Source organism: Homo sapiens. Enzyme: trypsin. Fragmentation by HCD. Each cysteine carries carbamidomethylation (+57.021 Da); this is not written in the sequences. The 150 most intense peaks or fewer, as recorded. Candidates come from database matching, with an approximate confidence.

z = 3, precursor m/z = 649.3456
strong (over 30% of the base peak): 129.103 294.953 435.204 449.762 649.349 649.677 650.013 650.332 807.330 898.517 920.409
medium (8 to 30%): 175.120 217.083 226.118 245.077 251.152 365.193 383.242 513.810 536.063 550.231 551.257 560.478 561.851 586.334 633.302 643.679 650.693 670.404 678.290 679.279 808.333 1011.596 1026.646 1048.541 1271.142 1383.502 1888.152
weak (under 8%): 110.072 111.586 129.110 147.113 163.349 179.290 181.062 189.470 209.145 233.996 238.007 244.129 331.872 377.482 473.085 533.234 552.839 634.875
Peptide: KRQEKIDKLEQDMER
Chance of being right: 0.99
Chemical formula: C80H140N26O28S
Error: +5.1 ppm
Intensity explained: 43%
Bonds covered: 8 of 14
From protein: Zinc finger CCCH domain-containing protein 15 (ZC3H15, Q8WU90)
Residues: 262-276
Protein's organism: Homo sapiens
Stretches of unproven order: K1-K5, I6-D7, M13-E14
Identified fragments:
175.120  y1
435.204  y3
550.231  y4
678.290  y5
807.330  y6
920.409  y7
670.404  b5
898.517  b7
449.762  b7++
513.810  b8++
634.875  b10++
383.242  b6-H2O++
643.679  precursor-NH3+++
649.349  precursor+++
244.129  internal DK
808.333  y6 M+1